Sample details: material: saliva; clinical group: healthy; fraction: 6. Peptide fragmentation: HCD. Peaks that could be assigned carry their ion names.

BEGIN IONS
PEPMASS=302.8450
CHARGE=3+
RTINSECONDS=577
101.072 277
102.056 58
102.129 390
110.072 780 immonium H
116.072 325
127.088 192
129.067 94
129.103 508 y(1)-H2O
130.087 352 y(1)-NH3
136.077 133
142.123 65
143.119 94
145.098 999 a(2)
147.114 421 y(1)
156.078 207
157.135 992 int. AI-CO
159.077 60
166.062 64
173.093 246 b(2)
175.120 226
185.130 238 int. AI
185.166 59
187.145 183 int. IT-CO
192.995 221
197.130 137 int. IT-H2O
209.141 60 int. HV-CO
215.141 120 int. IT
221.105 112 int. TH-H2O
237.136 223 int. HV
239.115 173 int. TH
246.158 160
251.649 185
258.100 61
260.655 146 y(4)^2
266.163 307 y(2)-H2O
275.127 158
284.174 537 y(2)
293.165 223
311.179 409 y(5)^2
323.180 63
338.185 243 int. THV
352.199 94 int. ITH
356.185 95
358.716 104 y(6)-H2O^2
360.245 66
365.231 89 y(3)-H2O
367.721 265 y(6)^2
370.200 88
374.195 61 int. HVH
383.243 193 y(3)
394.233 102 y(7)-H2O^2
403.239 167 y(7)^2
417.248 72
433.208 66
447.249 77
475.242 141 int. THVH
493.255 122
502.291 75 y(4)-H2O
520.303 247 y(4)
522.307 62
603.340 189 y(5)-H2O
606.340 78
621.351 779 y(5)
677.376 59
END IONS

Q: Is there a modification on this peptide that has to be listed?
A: Modifications to report: none.

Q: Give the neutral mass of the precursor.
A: 905.513 Da, i.e. (m/z − 1.00728) × 3.

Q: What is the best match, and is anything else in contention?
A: TAITHVHK
Conf.: almost certain, 99%

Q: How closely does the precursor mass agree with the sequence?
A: The calculated m/z comes out at 302.8434, for an error of +5.4 ppm.

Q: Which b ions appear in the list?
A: b2.